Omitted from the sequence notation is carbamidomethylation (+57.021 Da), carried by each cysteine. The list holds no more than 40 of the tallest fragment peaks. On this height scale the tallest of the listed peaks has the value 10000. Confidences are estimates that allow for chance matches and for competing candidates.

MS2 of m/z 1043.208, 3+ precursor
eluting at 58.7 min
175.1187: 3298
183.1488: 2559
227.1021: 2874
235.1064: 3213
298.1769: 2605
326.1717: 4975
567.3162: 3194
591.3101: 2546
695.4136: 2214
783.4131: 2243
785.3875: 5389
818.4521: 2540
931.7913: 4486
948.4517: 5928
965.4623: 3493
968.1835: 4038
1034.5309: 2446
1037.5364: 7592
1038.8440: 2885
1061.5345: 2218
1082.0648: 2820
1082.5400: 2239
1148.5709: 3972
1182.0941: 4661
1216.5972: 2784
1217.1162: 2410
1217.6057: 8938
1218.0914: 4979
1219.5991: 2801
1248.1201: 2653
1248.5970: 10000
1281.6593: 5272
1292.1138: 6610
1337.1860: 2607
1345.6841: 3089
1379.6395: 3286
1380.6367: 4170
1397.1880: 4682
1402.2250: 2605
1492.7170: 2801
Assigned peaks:
175.12,y1
591.31,y5
785.39,y7
948.45,y8
1061.53,y9
1148.57,y10
1219.60,y11
1379.64,y12
1492.72,y13
1217.12,y22^2+
227.10,b2
326.17,b3
567.32,b5
695.41,b6
818.45,b15^2+
1082.06,b20-NH3^2+
298.18,a3
1037.54,prec-NH3^3+
1380.64,y12 13C
Rank 1: PEVLQKATVELLDQALCASLYGHSLTDR, very likely, 90%
Modified residues: only the fixed ones
Formula: C136H223N37O45S
Intensity explained: 44%
Cleavages seen: 13 of 27
Precursor neutral mass: 3126.602 Da
Order taken from the database: P1-E2, L4-Q5, A7-A15, G22-H23, S24-D27

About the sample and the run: The fragments were produced by HCD. No biological sample was used; the peptides were synthesised.